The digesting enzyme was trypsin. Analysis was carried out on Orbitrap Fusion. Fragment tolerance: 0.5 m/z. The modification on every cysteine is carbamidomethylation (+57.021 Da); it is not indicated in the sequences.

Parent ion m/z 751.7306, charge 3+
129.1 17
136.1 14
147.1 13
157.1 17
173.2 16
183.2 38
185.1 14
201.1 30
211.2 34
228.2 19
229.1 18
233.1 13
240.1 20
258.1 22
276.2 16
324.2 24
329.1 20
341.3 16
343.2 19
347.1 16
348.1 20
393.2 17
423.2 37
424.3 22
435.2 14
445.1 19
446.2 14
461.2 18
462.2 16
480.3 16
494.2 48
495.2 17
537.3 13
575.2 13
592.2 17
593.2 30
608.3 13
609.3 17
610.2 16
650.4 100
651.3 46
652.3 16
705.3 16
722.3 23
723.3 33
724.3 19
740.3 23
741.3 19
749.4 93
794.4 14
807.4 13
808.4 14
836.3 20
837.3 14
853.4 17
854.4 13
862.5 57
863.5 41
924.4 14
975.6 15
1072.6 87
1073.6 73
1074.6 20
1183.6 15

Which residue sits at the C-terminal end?
It is lysine (K).

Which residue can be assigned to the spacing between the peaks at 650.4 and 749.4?
The match is valine (V): gap 99.0, residue mass 99.1.

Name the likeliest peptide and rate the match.
1. IDNYSFIAEQPLIVGVAFEK: almost certain

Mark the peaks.
147.1 -> y1+ | 276.2 -> y2+ | 423.2 -> y3+ | 494.2 -> y4+ | 650.4 -> y6+ | 749.4 -> y7+ | 862.5 -> y8+ | 975.6 -> y9+ | 1072.6 -> y10+ | 537.3 -> y10++ | 343.2 -> b3+ | 740.3 -> b6+ | 853.4 -> b7+ | 924.4 -> b8+ | 129.1 -> y1-H2O+ | 258.1 -> y2-H2O+ | 211.2 -> b2-H2O+ | 575.2 -> b5-H2O+ | 722.3 -> b6-H2O+ | 723.3 -> b6-NH3+ | 836.3 -> b7-NH3+ | 201.1 -> a2+ | 593.2 -> b5+ or y5+ | 136.1 -> immonium Y | 495.2 -> y4+ isotope | 651.3 -> y6+ isotope | 724.3 -> b6-NH3+ isotope | 863.5 -> y8+ isotope | 1073.6 -> y10+ isotope

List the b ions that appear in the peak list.
b3, b6, b7 and b8.

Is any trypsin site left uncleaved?
No, none.

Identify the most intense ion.
The ion at m/z 650.4 is y6+, corresponding to the last 6 residues (GVAFEK), charge 1+.

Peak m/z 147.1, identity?
For m/z 147.1, the assignment is y1+: the last residue (K), charge 1+.